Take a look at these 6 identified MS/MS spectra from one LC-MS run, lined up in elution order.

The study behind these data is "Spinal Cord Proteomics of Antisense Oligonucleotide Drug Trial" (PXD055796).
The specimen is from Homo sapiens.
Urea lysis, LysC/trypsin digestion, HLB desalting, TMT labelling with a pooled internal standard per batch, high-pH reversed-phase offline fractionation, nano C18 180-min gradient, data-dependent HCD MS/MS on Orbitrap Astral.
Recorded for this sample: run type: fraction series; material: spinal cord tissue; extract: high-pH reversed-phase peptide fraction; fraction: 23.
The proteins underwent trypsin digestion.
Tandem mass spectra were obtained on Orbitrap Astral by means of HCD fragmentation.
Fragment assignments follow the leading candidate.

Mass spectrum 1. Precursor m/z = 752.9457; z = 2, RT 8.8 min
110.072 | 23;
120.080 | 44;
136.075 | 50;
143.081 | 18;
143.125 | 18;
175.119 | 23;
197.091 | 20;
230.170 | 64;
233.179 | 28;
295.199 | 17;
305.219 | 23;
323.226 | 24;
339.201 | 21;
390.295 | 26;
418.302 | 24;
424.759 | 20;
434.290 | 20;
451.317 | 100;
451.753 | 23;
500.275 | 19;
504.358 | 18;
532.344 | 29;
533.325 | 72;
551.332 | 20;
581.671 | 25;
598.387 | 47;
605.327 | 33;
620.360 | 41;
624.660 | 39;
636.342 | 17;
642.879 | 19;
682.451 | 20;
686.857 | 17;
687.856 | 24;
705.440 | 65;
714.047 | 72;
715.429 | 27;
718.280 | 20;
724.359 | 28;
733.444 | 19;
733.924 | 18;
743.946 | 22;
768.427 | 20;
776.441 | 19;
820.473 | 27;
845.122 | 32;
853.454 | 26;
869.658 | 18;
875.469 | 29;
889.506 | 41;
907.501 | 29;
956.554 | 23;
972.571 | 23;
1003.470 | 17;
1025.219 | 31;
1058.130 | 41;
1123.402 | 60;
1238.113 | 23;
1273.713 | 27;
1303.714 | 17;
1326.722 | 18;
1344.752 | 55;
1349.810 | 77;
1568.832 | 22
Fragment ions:
451.317 y1
598.387 y2
972.571 y6
418.302 b1
533.325 b2
620.360 b3
733.444 b4
820.473 b5
907.501 b6
434.290 y1-17
715.429 b4-18
889.506 b6-18
743.946 parent-18^2
120.080 imm. F
ID: (+304.21)-IDSLSSFK(+304.21), probability 99%
Explained intensity: 27%
Backbone bonds with an ion: 7 of 7
Stretches of unproven order: none

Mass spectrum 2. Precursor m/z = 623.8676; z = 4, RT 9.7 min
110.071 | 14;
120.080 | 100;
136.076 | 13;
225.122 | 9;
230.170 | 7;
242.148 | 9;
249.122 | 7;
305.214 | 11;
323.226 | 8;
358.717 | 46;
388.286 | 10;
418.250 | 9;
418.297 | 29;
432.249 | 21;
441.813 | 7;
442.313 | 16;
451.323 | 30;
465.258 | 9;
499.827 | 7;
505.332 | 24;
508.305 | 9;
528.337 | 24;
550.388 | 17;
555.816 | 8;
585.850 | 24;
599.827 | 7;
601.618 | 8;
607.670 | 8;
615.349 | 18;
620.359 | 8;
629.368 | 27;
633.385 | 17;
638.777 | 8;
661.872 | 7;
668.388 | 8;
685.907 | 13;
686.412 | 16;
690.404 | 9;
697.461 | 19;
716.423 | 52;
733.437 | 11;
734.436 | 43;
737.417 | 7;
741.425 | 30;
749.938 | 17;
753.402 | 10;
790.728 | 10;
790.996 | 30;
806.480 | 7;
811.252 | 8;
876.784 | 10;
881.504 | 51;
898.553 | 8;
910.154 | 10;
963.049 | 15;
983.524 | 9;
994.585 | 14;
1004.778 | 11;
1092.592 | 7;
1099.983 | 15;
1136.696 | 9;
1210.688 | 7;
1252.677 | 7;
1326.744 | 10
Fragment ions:
451.323 y1
442.313 y2^2
499.827 y3^2
528.337 y4^2
585.850 y5^2
629.368 y6^2
685.907 y7^2
749.938 y8^2
806.480 y9^2
418.297 b1
505.332 b2
633.385 b3
734.436 b4
881.504 b5
994.585 b6
620.359 y6-18^2
741.425 y8-17^2
716.423 b4-18
242.148 int. LQ
249.122 int. TF
120.080 imm. F
305.214 tag ion
686.412 y7^2 iso1
ID: (+304.21)-LSQTFLQLSDGDK(+304.21)K(+304.21), probability 99%
Explained intensity: 55%
Backbone bonds with an ion: 13 of 13
Stretches of unproven order: none

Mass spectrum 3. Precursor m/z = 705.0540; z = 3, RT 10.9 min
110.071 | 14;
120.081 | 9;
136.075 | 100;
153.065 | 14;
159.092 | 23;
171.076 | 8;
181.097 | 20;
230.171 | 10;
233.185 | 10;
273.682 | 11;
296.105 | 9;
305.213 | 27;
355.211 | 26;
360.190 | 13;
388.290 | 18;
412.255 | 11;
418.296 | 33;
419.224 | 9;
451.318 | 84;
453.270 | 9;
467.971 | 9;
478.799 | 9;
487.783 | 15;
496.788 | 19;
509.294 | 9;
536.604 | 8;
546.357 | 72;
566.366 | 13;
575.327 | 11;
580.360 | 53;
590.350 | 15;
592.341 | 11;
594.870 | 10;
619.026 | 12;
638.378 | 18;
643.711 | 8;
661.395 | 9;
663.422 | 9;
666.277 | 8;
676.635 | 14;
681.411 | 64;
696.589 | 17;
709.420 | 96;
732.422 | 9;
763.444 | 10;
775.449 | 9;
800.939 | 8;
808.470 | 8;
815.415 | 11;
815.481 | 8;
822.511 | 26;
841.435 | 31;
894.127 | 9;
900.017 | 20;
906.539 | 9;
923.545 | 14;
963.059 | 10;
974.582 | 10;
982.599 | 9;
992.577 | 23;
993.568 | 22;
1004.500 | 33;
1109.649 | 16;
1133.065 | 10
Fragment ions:
451.318 y1
580.360 y2
681.411 y3
841.435 y4
1004.500 y5
418.296 b1
546.357 b2
709.420 b3
822.511 b4
923.545 b5
1109.649 b7
992.577 b6-18
993.568 b6-17
136.075 imm. Y
305.213 tag ion
ID: (+304.21)-LQYLTSVYC(+57.02)TEK(+304.21), probability 99%
Explained intensity: 55%
Backbone bonds with an ion: 10 of 11
Stretches of unproven order: S6-V7

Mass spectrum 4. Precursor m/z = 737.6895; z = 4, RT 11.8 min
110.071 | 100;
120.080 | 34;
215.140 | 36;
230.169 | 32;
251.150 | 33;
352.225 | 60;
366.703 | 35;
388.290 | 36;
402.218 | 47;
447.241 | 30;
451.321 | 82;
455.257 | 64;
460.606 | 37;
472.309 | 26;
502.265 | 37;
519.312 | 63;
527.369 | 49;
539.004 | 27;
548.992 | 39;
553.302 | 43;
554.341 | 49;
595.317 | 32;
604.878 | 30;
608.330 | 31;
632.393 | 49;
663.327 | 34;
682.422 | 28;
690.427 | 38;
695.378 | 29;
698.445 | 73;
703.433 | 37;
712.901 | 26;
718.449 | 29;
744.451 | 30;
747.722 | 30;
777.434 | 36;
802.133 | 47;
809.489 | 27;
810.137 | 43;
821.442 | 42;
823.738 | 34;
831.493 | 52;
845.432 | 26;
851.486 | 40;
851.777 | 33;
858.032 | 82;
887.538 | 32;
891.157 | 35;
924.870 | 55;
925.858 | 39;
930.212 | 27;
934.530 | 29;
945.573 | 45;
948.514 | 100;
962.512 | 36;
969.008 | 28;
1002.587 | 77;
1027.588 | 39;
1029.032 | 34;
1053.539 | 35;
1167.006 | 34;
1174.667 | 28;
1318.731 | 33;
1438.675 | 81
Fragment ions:
451.321 y1
527.369 y4^2
698.445 y7^2
554.341 y9^3
887.538 y10^2
1002.587 y12^2
519.312 b2
632.393 b3
703.433 b4
831.493 b5
1174.667 b8
712.901 b10^2
718.449 int. DGLK(+304.21)
110.071 imm. H
ID: (+304.21)-DVLAQITELHQNLDGLK(+304.21)K(+304.21), probability 99%
Explained intensity: 28%
Backbone bonds with an ion: 11 of 17
Stretches of unproven order: D1-V2, T7-E8, N12-D14, G15-K17

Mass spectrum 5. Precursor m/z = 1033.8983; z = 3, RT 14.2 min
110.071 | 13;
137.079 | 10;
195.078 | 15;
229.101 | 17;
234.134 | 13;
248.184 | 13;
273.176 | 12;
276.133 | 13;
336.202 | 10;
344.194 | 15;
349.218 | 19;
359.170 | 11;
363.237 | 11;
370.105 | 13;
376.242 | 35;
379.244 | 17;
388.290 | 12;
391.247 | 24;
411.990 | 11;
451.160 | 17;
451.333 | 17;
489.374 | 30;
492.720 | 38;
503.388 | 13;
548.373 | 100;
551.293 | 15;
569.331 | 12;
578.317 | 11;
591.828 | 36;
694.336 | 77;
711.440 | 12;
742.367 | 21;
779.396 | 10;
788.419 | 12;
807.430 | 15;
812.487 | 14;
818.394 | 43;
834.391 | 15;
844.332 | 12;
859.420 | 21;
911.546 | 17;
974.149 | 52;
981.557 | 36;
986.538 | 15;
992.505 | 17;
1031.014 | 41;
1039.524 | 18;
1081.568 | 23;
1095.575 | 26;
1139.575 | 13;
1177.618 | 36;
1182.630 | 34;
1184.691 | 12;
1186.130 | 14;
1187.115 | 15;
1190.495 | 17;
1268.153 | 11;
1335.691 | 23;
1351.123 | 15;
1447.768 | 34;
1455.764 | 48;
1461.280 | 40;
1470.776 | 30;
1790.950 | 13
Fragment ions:
548.373 y2
711.440 y3
812.487 y4
911.546 y5
694.336 b3
807.430 b4
992.505 b6
1139.575 b7
1335.691 b9
1186.130 b18-18^2
1268.153 b19-17^2
344.194 int. FPV
359.170 int. NFP
ID: (+304.21)-MEEIANFPVRPSDVWIVTYPK(+304.21), probability 90%
Explained intensity: 24%
Backbone bonds with an ion: 9 of 20
Stretches of unproven order: M1-E3, A5-N6, P8-V9, R10-I16, P20-K21

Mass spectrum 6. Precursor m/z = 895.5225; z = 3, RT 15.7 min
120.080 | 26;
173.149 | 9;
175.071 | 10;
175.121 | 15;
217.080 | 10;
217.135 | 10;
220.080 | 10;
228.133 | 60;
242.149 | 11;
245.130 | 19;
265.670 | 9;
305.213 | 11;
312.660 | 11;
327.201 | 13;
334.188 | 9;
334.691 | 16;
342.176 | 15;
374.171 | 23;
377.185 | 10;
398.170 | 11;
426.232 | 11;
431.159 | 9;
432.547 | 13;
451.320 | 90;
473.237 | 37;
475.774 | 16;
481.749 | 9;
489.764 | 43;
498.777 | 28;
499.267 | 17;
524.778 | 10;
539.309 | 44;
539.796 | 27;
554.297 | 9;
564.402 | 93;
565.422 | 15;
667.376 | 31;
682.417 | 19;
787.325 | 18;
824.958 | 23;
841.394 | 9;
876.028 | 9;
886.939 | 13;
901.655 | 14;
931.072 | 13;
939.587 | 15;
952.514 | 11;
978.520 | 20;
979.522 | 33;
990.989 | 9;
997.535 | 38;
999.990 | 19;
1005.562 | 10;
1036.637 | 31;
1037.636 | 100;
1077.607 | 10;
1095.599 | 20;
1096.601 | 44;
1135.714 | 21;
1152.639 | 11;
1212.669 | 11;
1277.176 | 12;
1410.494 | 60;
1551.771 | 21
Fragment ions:
451.320 y1
564.402 y2
939.587 y5
1036.637 y6
1135.714 y7
539.309 b2
667.376 b3
1095.599 b7
978.520 b6-18
979.522 b6-17
1077.607 b7-18
327.201 int. VIN
342.176 int. NLN
374.171 int. PFE
473.237 int. VPFE
120.080 imm. F
305.213 tag ion
ID: (+304.21)-AYQIDTVINLNVPFEVIK(+304.21), probability 90%
Explained intensity: 38%
Backbone bonds with an ion: 8 of 17
Stretches of unproven order: A1-Y2, I4-V7, I8-N11, F14-V16